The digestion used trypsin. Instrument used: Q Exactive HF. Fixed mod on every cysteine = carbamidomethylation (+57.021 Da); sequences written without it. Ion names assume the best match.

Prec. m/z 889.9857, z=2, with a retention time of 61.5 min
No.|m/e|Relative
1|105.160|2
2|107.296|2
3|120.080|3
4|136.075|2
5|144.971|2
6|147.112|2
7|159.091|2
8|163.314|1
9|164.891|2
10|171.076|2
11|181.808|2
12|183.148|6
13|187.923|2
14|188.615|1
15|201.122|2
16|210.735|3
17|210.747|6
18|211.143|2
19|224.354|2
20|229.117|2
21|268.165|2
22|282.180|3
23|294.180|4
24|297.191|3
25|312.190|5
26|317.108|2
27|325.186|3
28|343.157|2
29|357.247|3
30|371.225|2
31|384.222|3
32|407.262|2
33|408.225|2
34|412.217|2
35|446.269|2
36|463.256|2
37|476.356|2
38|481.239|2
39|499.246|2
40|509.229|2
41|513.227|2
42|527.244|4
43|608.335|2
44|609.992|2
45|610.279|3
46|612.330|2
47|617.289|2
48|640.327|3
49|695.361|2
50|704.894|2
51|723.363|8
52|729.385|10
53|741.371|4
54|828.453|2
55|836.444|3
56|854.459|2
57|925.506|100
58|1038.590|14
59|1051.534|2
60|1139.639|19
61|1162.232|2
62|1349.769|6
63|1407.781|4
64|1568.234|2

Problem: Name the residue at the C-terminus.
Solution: Residue: arginine (R).

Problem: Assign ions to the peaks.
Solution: 925.506 y9 | 1139.639 y11 | 1038.590 y10 | 729.385 y7 | 723.363 b8-H2O | 183.148 internal-PI-CO | 1349.769 y13 | 312.190 internal-PIT | 527.244 b6 | 741.371 b8 | 294.180 internal-PIT-H2O | 325.186 internal-GGPI | 640.327 b7 | 836.444 b9-H2O | 446.269 y4 | 317.108 internal-DSGG | 211.143 internal-PI | 509.229 b6-H2O | 612.330 a7 | 463.256 y9++ | 229.117 b2 | 499.246 a6 | 828.453 y8 | 268.165 internal-GPI | 854.459 b9 | 201.122 a2

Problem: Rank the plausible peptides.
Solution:
  IDSGGPITIPVGPETLGR, probability 99%

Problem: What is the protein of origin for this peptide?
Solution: ATP synthase subunit beta (LOC116305101, A0A6P8IV21, Actinia tenebrosa), residues 154 to 171.

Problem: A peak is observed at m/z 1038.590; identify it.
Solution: The signal at m/z 1038.590 is annotated y10: the last 10 residues (IPVGPETLGR), charge 1+.